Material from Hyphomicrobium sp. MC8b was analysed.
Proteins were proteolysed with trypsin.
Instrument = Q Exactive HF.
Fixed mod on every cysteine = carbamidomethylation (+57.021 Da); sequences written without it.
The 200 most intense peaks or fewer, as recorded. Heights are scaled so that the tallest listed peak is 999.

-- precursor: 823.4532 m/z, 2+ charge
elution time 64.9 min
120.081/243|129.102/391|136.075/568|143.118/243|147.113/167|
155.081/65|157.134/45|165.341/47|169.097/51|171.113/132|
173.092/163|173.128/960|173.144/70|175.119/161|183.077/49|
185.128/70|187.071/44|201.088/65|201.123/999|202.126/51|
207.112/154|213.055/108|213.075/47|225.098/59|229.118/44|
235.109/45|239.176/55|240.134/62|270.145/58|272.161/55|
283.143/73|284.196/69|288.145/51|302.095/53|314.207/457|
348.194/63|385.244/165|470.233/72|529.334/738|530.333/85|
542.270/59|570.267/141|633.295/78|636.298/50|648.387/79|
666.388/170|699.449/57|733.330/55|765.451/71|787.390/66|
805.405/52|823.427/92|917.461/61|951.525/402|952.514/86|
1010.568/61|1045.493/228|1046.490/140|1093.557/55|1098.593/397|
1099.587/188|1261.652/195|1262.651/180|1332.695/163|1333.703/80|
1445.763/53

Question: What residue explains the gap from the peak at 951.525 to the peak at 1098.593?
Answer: The match is phenylalanine (F): gap 147.068, residue mass 147.068.

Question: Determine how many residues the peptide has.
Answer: A total of 15 residues.

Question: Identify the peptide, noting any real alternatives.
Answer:
  TVLAYFGEVHPATLK: 0.99

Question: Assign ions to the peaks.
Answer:
120.081  immonium F
129.102  y1-H2O
136.075  immonium Y
147.113  y1
155.081  internal-AT-H2O
157.134  internal-LA-CO
169.097  internal-PA
173.092  internal-AT
173.128  a2
185.128  internal-LA
187.071  internal-GE
201.123  b2
202.126  b2 isotope
207.112  internal-AY-CO
229.118  internal-EV
235.109  internal-AY
270.145  internal-PAT
284.196  internal-VLA
314.207  b3
348.194  internal-LAY
385.244  b4
529.334  y5
530.333  y5 isotope
648.387  y6-H2O
666.388  y6
951.525  y9
1098.593  y10
1099.587  y10 isotope
1261.652  y11
1262.651  y11 isotope
1332.695  y12
1333.703  y12 isotope

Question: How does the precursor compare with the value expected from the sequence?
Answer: The calculated m/z is 823.4510, so the error is +2.6 ppm.

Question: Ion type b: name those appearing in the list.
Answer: b2, b3 and b4.

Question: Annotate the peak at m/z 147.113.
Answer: m/z 147.113, ion y1, the last residue (K), charge 1+.

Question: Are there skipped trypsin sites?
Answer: None.